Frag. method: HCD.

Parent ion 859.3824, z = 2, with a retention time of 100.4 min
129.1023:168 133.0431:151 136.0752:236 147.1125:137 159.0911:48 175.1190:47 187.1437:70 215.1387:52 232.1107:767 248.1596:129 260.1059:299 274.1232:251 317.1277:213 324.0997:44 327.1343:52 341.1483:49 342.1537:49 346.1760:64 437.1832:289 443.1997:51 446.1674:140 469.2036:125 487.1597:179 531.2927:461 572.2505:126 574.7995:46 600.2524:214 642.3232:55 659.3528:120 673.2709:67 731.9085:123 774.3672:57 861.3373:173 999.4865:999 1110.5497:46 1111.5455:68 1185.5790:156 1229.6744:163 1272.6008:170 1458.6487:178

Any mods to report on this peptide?
Yes, the peptide carries carbamidomethylation on C1.

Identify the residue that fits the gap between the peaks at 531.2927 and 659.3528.
The two peaks differ by 128.0601; this matches glutamine (Q), residue mass 128.0586.

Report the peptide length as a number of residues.
14 residues in total.

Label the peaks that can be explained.
147.1125	y1
248.1596	y2
531.2927	y4
659.3528	y5
774.3672	y6
999.4865	y8
1185.5790	y9
1272.6008	y10
1458.6487	y12
260.1059	b2
317.1277	b3
446.1674	b4
129.1023	y1-H2O
642.3232	y5-NH3
133.0431	a1
232.1107	a2
469.2036	internal-PQDQ
159.0911	W immonium

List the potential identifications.
C(+57.02)VGESWPQDQPWTK
Reliability: very high, 99%
Competing matches: nothing close

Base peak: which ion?
The m/z 999.4865 peak is y8, meaning the last 8 residues (PQDQPWTK), charge 1+.